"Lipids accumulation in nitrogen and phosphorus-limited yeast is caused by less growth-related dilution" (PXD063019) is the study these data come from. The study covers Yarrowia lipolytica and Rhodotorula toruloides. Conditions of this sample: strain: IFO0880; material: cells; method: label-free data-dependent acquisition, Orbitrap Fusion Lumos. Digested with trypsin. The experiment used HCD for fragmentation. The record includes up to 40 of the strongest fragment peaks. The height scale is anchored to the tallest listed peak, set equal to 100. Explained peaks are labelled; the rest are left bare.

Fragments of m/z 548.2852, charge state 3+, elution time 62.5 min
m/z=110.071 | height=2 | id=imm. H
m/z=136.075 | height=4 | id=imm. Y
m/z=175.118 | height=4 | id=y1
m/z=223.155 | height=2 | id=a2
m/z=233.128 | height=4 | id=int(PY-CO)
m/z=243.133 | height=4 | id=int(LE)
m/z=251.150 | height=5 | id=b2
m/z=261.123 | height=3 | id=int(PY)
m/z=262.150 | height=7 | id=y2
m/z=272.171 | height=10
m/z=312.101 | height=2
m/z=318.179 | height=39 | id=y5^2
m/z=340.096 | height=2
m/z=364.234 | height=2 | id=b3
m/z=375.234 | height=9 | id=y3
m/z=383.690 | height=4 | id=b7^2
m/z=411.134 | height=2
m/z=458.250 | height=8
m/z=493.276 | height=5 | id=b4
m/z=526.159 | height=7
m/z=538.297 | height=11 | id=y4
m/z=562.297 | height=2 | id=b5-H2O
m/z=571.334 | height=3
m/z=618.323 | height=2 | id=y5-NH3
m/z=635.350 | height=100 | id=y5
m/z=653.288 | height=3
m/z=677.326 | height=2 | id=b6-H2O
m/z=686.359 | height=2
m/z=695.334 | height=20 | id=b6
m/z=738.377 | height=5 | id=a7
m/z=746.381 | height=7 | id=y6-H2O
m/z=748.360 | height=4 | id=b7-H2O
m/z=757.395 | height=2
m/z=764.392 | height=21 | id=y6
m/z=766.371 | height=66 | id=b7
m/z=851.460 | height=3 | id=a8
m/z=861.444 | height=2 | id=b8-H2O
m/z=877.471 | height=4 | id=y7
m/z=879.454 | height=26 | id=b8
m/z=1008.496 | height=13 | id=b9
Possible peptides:
1. HILESDALEPYLSR [99%]
Elemental formula: C73H115N19O24
Theoretical neutral mass: 1641.8362 Da
Precursor error: -1.5 ppm
Cleavages seen: 11 of 13
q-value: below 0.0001
From protein: BY PROTMAP: gi|472586140|gb|EMS23668.1| 20S proteasome subunit alpha 6 [Rhodosporidium toruloides NP11] gi|647397774|emb|CDR41021.1| RHTO0S05e10924g1_1 [Rhodosporidium toruloides] (FGENESH: predicted gene_12.313, A0A0K3CNP1)
Protein positions: 263-276
Neutral mass: 1641.834 Da
Peptide ends: one end was not made by the enzyme